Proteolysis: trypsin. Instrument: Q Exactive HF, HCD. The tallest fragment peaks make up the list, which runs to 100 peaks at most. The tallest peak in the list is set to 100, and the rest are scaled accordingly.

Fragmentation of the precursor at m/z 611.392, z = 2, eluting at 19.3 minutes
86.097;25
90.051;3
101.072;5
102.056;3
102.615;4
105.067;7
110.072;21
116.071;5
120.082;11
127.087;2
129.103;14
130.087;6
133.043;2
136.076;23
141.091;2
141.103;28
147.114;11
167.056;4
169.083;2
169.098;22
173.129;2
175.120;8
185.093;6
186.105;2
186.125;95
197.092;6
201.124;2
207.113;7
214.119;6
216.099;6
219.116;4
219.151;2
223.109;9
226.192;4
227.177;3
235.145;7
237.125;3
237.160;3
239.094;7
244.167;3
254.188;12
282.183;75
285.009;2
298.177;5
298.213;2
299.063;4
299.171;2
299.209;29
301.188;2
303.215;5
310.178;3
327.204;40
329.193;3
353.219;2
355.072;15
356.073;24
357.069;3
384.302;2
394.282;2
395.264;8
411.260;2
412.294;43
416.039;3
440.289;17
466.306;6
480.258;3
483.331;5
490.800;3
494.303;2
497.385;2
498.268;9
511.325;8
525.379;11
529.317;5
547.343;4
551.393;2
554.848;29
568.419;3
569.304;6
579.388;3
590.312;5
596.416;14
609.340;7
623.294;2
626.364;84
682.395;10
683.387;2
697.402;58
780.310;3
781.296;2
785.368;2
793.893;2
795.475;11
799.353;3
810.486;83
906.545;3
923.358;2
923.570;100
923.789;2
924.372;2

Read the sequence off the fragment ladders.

From precursor m/z 611.392 and charge 2+, the neutral mass comes to 1220.769 Da.

y series (read from the C-terminus; start 19.018, water plus a proton):
y1 147.114: +128.096 = K
y2 303.215: +156.101 = R
y4 529.317: +226.102 = a gap (could be E + P, in either order)
y5 626.364: +97.047 = P
y6 697.402: +71.038 = A
y7 810.486: +113.084 = L/I
y8 923.570: +113.084 = L/I
From the last y ion up to MH+: 298.21 = a gap (residues unknown)

The b ladder begins at 1.007 (a proton) and is read from the N-terminus:
b(n) 299.209: +298.202 = a gap (residues unknown)
b(n) 412.294: +113.085 = L/I
b(n) 525.379: +113.085 = L/I
b(n) 596.416: +71.037 = A

From these steps alone: <gap 298.202>LLAP<gap 226.102>RK. I and L are not distinguished.

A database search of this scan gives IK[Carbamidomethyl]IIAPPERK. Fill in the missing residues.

- IK[Carbamidomethyl]: calculated 298.200, observed 298.202
- PE: calculated 226.095, observed 226.102
Whole peptide: calculated 1220.760 Da, measured 1220.769.

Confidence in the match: 90%
Fragment ions: immonium L/I = 86.097 | immonium E = 102.056 | y1-H2O = 129.103 | y1-NH3 = 130.087 | AP-CO internal = 141.103 | y1 = 147.114 | AP internal = 169.098 | II internal = 227.177 | b2-NH3 = 282.183 | IIA internal = 298.213 | b2 = 299.209 | y2 = 303.215 | a3 = 384.302 | b3-H2O = 394.282 | b3-NH3 = 395.264 | b3 = 412.294 | PPER internal = 480.258 | K[Carbamidomethyl]IIA internal = 483.331 | a4 = 497.385 | b4 = 525.379 | y4 = 529.317 | y9++ = 554.848 | a5 = 568.419 | b5-NH3 = 579.388 | b5 = 596.416 | y5-NH3 = 609.340 | y5 = 626.364 | y6 = 697.402 | y7 = 810.486 | y8-NH3 = 906.545 | y8 = 923.570